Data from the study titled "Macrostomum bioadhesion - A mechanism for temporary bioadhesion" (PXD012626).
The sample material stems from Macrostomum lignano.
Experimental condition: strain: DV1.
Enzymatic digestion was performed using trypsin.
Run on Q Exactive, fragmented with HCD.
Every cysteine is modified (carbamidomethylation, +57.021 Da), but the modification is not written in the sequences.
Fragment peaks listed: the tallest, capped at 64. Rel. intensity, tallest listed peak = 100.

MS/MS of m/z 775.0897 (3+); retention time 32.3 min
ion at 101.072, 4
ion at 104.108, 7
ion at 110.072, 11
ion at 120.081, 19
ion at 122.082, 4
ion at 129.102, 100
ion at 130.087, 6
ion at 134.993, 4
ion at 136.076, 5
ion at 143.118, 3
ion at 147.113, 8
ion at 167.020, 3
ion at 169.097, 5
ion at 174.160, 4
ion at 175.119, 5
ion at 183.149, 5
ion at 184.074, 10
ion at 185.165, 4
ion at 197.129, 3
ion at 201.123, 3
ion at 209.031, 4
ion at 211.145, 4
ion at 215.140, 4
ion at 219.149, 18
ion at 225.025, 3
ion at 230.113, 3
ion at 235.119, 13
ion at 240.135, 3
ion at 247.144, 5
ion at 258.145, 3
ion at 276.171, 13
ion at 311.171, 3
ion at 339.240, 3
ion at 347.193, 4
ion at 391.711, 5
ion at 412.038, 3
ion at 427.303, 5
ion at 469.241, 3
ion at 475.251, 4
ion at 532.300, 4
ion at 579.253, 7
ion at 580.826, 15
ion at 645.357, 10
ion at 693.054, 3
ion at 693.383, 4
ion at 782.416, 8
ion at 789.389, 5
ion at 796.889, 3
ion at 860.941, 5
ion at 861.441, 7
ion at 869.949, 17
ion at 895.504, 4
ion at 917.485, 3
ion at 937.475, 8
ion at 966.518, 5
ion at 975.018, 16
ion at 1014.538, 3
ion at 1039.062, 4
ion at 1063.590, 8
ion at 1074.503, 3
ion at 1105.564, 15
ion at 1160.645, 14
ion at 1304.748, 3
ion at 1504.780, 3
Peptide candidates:
1. VFKPLPHTNEPPALHGIQAEK - very high, 99%
Mods: none
Error: -0.5 ppm
Intensity explained: 71%
Bond coverage: 12 of 20
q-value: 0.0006
Measured neutral mass: 2322.247 Da
Stretches of unproven order: V1-F2, P4-L5, P6-H7, T8-E10, P12-A13, G16-I17, A19-E20
What each peak is:
y1 147.113
y3 347.193
y4 475.251
y6 645.357
y7 782.416
y7^2+ 391.711
y8 895.504
y10 1063.590
y10^2+ 532.300
y11 1160.645
y11^2+ 580.826
y14 1504.780
y16^2+ 869.949
y18^2+ 975.018
y19^2+ 1039.062
b2 247.144
y1-18 129.102
y1-17 130.087
y2-18 258.145
y16-18^2+ 860.941
y16-17^2+ 861.441
y17-18^2+ 917.485
a2 219.149
int. PA 169.097
int. PL-28 183.149
int. PL 211.145
int. PH 235.119
int. FK 276.171
int. KPL 339.240
int. PHTNE 579.253
immonium Q 101.072
immonium H 110.072
immonium F 120.081